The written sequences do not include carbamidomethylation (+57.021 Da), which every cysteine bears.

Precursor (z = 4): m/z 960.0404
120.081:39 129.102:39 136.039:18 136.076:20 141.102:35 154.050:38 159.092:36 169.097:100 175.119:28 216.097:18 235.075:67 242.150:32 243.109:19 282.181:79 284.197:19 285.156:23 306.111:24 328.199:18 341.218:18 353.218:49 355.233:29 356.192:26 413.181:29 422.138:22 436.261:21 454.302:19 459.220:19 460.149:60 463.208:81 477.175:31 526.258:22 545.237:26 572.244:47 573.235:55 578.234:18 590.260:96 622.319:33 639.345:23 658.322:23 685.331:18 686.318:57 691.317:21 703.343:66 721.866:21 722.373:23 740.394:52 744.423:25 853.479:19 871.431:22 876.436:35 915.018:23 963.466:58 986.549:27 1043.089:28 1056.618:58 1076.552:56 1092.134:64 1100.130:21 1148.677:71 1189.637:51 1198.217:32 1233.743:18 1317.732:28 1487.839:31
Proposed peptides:
- SM[Oxidation]AGNIIPAIATTNAVIAGLIVLEGLKILSGKIDQCR 99%
Molecular formula: C168H294N46O51S2
Monoisotopic mass: 3836.1268 Da
Intensity explained: 76%
Cleavages seen: 22 of 36
Protein match: SUMO-activating enzyme subunit 2 (UBA2, Q9UBT2)
Protein positions: 378-414
Protein's organism: Homo sapiens
Precursor neutral mass: 3836.132 Da
Order not fixed by the main ion series: S1-M2, G4-N5, P8-A9, I10-N14, G19-I21, V22-E24, G25-L26, G31-K32, Q35-C36
Marked peaks:
ion	m/z
int PA-28	141.102
int PA	169.097
y1	175.119
int TN	216.097
b2	235.075
int IAG	242.150
int AGN	243.109
int IPA	282.181
int AVI	284.197
int GNI	285.156
b3	306.111
int NII	341.218
int PAIA	353.218
int AVIA	355.233
int AGNI	356.192
b5-64	413.181
b5-17	460.149
y3	463.208
b5	477.175
b6-64	526.258
b6-18	572.244
b6-17	573.235
y4	578.234
b6	590.260
b7-64	639.345
b7-18	685.331
b7-17	686.318
y5	691.317
b7	703.343
y13^2+	744.423
b9	871.431
y7	876.436
y16^2+	915.018
y8	963.466
y19^2+	1056.618
y9	1076.552
y20^2+	1092.134
y21^2+	1148.677
y10	1189.637
y22^2+	1198.217
y23^2+	1233.743
y11	1317.732
y13	1487.839

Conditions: The sample was taken from Homo sapiens. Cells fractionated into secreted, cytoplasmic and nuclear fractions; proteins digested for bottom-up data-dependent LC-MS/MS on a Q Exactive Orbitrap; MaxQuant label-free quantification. Recorded for this sample: material: primary fibroblasts; treatment: untreated control; extract: cytoplasmic fraction; method: LC-MS/MS data-dependent, Q Exactive, label-free. Cleaved with trypsin. Ion dissociation was performed by HCD.